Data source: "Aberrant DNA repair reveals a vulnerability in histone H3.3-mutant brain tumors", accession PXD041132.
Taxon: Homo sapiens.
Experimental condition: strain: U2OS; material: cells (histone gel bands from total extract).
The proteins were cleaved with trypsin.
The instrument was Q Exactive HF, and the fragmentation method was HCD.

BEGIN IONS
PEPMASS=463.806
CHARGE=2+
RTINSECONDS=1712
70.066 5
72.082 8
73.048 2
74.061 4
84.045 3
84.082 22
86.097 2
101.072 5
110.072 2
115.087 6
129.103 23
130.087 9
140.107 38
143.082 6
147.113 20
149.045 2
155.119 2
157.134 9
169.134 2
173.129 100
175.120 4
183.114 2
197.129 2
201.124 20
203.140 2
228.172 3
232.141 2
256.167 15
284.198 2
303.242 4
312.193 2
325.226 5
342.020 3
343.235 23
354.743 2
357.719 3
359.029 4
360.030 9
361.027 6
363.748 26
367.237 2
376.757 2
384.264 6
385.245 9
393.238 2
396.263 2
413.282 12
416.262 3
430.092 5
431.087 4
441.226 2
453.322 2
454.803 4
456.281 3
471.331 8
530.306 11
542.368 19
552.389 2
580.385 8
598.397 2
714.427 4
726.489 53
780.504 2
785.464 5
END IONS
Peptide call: TVK[+56.0262]AKPVK - fairly high, 90%
PTMs: propionylation on K3; Theoretical neutral mass: 925.5961 Da; Explained intensity: 71%; Organism: Homo sapiens; Measured neutral mass: 925.597 Da
Fragment assignments: {"70.066": "imm(P)", "72.082": "imm(V)", "74.061": "a1", "84.082": "imm(K-NH3)", "129.103": "y1-H2O", "130.087": "y1-NH3", "147.113": "y1", "169.134": "internal PV-CO", "173.129": "a2", "183.114": "b2-H2O", "197.129": "internal PV", "201.124": "b2", "228.172": "y2-H2O", "256.167": "internal K[+56.0262]A", "284.198": "internal VK[+56.0262]", "325.226": "y3-H2O", "343.235": "y3", "363.748": "y6^2", "367.237": "b3-H2O", "384.264": "internal K[+56.0262]AK", "385.245": "b3", "396.263": "internal AKPV", "413.282": "y7^2", "453.322": "y4-H2O", "454.803": "prec-H2O^2", "456.281": "b4", "471.331": "y4", "542.368": "y5", "726.489": "y6", "780.504": "b7"}